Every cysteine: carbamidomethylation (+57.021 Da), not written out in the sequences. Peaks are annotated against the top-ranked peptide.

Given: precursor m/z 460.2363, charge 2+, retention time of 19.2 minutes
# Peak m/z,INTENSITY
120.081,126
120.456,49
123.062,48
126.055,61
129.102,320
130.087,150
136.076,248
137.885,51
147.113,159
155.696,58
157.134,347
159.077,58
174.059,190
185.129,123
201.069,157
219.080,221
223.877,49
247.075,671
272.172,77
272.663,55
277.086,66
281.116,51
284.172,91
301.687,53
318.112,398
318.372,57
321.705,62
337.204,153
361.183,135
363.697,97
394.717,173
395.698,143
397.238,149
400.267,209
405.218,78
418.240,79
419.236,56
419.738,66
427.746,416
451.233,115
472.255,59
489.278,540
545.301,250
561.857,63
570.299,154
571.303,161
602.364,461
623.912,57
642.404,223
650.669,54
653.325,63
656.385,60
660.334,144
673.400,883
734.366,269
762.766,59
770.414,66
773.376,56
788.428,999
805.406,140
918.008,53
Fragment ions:
788.428 → y7
673.400 → y6
247.075 → b2
489.278 → y4
602.364 → y5
318.112 → b3
157.134 → int(AI-CO)
129.102 → y1-H2O
219.080 → a2
394.717 → y7++
147.113 → y1
337.204 → y6++
130.087 → y1-NH3
185.129 → int(AI)
451.233 → precursor-H2O++
418.240 → y3
770.414 → y7-H2O
472.255 → y4-NH3
301.687 → y5++
Call: MDAIARDK
Conf.: 99%
Modifications: none
Molecular formula: C37H66N12O13S
Explained intensity: 56%
Cleavages seen: 6 of 7
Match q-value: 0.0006
Taxon: Trichoplusia ni
Observed mass: 918.458 Da

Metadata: Origin (species): Trichoplusia ni. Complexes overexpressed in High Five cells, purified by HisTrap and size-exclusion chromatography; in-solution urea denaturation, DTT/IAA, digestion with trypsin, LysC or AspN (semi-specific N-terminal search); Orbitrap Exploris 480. Sample conditions: strain: High Five cells; material: purified recombinant human UBR4/KCMF1/CALM1 complex with copurified insect proteins; extract: HisTrap affinity and size-exclusion purification. The sample was digested using trypsin. Precursors were fragmented using HCD; instrument: Orbitrap Exploris 480.